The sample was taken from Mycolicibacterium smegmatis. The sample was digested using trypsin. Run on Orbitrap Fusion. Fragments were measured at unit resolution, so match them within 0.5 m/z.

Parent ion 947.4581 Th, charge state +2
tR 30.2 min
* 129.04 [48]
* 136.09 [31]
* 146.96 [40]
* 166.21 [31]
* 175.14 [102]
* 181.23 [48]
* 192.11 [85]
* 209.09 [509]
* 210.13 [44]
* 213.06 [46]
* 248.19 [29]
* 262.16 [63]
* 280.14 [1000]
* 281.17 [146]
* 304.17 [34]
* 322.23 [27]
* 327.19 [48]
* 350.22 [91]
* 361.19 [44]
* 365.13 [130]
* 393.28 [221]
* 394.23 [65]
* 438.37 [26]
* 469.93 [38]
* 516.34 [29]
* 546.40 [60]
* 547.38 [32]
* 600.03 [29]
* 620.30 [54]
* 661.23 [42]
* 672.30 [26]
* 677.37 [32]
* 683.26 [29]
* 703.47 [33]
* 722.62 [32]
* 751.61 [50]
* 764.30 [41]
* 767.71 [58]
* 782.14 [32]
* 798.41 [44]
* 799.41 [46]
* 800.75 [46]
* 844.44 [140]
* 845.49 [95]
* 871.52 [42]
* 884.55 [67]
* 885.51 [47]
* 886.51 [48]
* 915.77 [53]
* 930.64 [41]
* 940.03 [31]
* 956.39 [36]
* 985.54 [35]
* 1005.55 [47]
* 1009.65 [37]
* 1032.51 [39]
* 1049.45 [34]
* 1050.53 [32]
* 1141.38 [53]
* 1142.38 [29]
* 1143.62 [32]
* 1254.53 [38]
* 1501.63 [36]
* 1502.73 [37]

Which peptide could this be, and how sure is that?
AHALPDEQFSHDGQITK - firm, 99%

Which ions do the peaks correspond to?
181.23 is a2, 192.11 is b2-NH3, 209.09 is b2, 248.19 is y2, 262.16 is b3-H2O, 280.14 is b3, 361.19 is y3, 393.28 is b4, 394.23 is b4 isotope, 546.40 is y5, 798.41 is y7, 844.44 is b8-H2O, 845.49 is b8-H2O isotope, 1009.65 is b9, 1032.51 is y9, 1143.62 is y10-NH3

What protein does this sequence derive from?
Precorrin-6Y C5,15-methyltransferase CobL (cobL, I7GAR4), residues 213 to 229.

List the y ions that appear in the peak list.
y2, y3, y5, y7 and y9.

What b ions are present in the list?
b2, b3, b4 and b9.

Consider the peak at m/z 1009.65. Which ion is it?
The annotation at m/z 1009.65 is b9, which stands for the first 9 residues (AHALPDEQF), charge 1+.